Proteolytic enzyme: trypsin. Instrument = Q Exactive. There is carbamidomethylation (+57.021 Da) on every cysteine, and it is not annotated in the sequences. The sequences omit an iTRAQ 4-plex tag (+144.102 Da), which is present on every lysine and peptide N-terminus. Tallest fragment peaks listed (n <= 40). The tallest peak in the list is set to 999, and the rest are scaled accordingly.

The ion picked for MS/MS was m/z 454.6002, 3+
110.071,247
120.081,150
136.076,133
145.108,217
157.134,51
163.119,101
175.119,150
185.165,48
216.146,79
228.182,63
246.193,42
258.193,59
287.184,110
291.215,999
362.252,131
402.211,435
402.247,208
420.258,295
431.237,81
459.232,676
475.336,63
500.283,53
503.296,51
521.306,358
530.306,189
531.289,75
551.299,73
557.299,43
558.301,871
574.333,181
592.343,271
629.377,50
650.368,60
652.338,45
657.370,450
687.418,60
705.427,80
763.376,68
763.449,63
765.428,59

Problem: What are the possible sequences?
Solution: AAN[+0.9840]GVVLATEK - secure

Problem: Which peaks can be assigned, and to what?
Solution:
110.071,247 ?
120.081,150 ?
136.076,133 ?
145.108,217 cleaved tag
157.134,51 ?
163.119,101 ?
175.119,150 ?
185.165,48 ?
216.146,79 b1
228.182,63 ?
246.193,42 ?
258.193,59 ?
287.184,110 b2
291.215,999 y1
362.252,131 ?
402.211,435 b3
402.247,208 y2-H2O
420.258,295 y2
431.237,81 a4
459.232,676 b4
475.336,63 ?
500.283,53 ?
503.296,51 y3-H2O
521.306,358 y3
530.306,189 a5
531.289,75 ?
551.299,73 ?
557.299,43 ?
558.301,871 b5
574.333,181 y4-H2O
592.343,271 y4
629.377,50 a6
650.368,60 ?
652.338,45 ?
657.370,450 b6
687.418,60 y5-H2O
705.427,80 y5
763.376,68 ?
763.449,63 ?
765.428,59 ?

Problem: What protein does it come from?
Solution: Proteasome subunit alpha type-2 (Psma2, P49722), residues 40 to 50.

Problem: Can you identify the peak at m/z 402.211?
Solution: The signal at m/z 402.211 corresponds to b3, namely the first 3 residues (AAN), charge 1+.

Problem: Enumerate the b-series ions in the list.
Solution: b1, b2, b3, b4, b5 and b6.